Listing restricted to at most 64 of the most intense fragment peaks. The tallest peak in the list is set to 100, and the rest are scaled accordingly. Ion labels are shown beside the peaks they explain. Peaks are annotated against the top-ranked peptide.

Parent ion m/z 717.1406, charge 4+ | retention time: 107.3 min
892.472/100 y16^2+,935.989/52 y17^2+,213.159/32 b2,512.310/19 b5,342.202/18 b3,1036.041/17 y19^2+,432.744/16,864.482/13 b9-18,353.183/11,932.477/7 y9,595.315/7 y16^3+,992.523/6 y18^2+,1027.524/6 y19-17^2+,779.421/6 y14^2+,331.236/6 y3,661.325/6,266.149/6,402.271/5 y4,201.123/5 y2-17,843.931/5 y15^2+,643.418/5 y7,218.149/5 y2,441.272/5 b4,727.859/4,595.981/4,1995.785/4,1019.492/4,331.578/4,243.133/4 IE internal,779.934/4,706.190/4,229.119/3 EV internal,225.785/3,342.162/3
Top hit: VIEVAPSVSLSPELRDQIC[+57.0215]EAAVALAK, almost certain, 99%
PTMs: carbamidomethylation on C19
Precursor error: +0.5 ppm
Bond coverage: 15 of 26
Source protein: Pyruvate carboxylase (pyc, Q9KWU4)
Residues: 243-269
Taxon: Bacillus subtilis
Neutral mass: 2864.533 Da

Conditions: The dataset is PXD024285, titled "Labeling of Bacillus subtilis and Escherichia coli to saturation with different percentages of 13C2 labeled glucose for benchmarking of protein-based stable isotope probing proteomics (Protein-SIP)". Organisms in this study: Escherichia coli and Bacillus subtilis subsp. subtilis 6051-HGW. Recorded for this sample: strain: ATCC 6051; material: cells; medium: Bacillus minimal medium with glucose; treatment: glucose-2-13C labeling; dose: 0% 13C2 glucose (natural abundance). The protease used was trypsin. Fragment spectra were generated by HCD and measured on Q Exactive Plus.